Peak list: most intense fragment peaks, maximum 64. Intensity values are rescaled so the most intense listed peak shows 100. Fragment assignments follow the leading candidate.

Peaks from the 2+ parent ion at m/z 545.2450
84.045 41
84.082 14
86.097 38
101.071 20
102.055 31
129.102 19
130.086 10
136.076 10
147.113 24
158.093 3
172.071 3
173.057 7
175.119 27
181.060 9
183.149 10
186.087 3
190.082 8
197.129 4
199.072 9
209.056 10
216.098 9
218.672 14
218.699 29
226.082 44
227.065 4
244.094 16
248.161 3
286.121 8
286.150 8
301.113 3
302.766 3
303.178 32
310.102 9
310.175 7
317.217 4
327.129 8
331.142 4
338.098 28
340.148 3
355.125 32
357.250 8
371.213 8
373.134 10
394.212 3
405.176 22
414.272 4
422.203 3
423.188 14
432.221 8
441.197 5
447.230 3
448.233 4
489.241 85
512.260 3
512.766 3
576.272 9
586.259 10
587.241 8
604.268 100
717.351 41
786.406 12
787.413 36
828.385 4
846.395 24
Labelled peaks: y1 +R 175.12 | y2 +Q 303.18 | y3 +E 432.22 | y4 +G 489.24 | y5 +D 604.27 | y6 +L 717.35 | y7 +E 846.40 | b2 +EN 244.09 | b3 +E 373.13 | y1-NH3 158.09 | y2-NH3 286.15 | y5-H2O 586.26 | y5-NH3 587.24 | y7-H2O 828.39 | b2-H2O 226.08 | b2-NH3 227.07 | b3-H2O 355.13 | a1 102.06 | a2 216.10 | int. DG 173.06 | E-H2O immonium 84.05 | L/I immonium 86.10 | Q immonium 101.07
Suggested sequence: ENELDGEQR
How sure: very high
Modified residues: none; Chemical formula: C42H68N14O20; Precursor error: +1.8 ppm; Bond coverage: 7 of 8; Peptide ends: one end was not made by the enzyme; Order not fixed by the main ion series: E1-N2

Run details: The origin of the sample is Drosophila melanogaster. Conditions of this sample: material: flight muscle. The digesting enzyme was trypsin. Mass spectrometer: Q Exactive HF. Fragmentation method: HCD.